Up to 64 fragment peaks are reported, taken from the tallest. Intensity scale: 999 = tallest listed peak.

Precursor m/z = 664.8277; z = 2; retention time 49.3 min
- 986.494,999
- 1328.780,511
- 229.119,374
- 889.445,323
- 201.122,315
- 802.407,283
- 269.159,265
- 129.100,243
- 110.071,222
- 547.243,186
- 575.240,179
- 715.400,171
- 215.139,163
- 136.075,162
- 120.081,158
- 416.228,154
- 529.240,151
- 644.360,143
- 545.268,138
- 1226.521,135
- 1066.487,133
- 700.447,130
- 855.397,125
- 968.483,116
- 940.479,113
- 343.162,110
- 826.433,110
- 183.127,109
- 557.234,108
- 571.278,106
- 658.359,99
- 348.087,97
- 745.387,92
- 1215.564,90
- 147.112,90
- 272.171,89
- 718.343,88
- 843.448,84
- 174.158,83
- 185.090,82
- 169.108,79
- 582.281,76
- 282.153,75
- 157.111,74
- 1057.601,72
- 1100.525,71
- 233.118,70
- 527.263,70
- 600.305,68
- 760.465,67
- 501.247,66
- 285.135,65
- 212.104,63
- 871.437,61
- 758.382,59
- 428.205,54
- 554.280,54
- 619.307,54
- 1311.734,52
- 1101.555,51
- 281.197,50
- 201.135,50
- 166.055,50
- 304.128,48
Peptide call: LDNPSGSLEFHL (prob. 0.99)
Mods: none; Chemical formula: C59H89N15O20; Precursor error: +0.0 ppm; Explained intensity: 46%; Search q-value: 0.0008; Peptide ends: one end was not made by the enzyme; Order not shown by the fragments: H11-L12
Peak annotations: 986.494 (y9); 229.119 (b2); 889.445 (y8); 201.122 (a2); 802.407 (y7); 269.159 (y2); 110.071 (imm. H); 120.081 (imm. F); 416.228 (y3); 545.268 (y4); 968.483 (y9-H2O); 343.162 (b3); 658.359 (y5); 745.387 (y6); 1215.564 (y11); 1100.525 (y10); 527.263 (y4-H2O); 285.135 (internal FH); 212.104 (internal NP); 871.437 (y8-H2O)

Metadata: Digestion was done with trypsin.